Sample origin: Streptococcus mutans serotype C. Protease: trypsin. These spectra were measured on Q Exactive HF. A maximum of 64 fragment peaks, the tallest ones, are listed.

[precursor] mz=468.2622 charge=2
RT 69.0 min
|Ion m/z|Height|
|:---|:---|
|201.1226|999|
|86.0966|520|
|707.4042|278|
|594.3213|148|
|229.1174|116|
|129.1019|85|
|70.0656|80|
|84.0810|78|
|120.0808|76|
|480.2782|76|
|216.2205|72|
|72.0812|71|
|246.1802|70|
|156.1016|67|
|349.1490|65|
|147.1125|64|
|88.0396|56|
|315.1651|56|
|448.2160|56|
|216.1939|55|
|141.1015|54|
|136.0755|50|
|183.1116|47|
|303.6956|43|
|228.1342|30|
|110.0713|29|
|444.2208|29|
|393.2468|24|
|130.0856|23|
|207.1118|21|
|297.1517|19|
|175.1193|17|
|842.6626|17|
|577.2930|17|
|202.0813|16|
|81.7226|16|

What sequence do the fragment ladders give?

Precursor m/z 468.2622 at 2+ works out to 934.510 Da neutral mass.

The y ladder begins at 19.018 (water plus a proton) and is read from the C-terminus:
y1 147.1125: +128.0947 = K
y2 246.1802: +99.0677 = V
y3 393.2468: +147.0666 = F
y4 480.2782: +87.0314 = S
y5 594.3213: +114.0431 = N
y6 707.4042: +113.0829 = L/I
Remainder from the last y ion to MH+: 228.11 = tentatively D + L/I, or E + V, or M + P, order unknown

Putting the steps together: (228.11 Da)LNSFVK. This is not a full sequence. I and L are not distinguished.

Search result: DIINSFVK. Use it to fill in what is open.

228.11: DI, 228.111 by calculation
Whole peptide: calculated 934.512 Da, measured 934.510.

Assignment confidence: 99%
Assigned peaks:
m/z 72.0812: imm. V
m/z 84.0810: imm. K-NH3
m/z 86.0966: imm. L/I
m/z 88.0396: a1
m/z 120.0808: imm. F
m/z 129.1019: y1-H2O
m/z 130.0856: y1-NH3
m/z 147.1125: y1
m/z 201.1226: a2
m/z 202.0813: internal NS
m/z 228.1342: internal IN
m/z 229.1174: b2
m/z 246.1802: y2
m/z 297.1517: internal INS-H2O
m/z 315.1651: internal INS
m/z 349.1490: internal NSF
m/z 393.2468: y3
m/z 448.2160: internal NSFV
m/z 480.2782: y4
m/z 577.2930: y5-NH3
m/z 594.3213: y5
m/z 707.4042: y6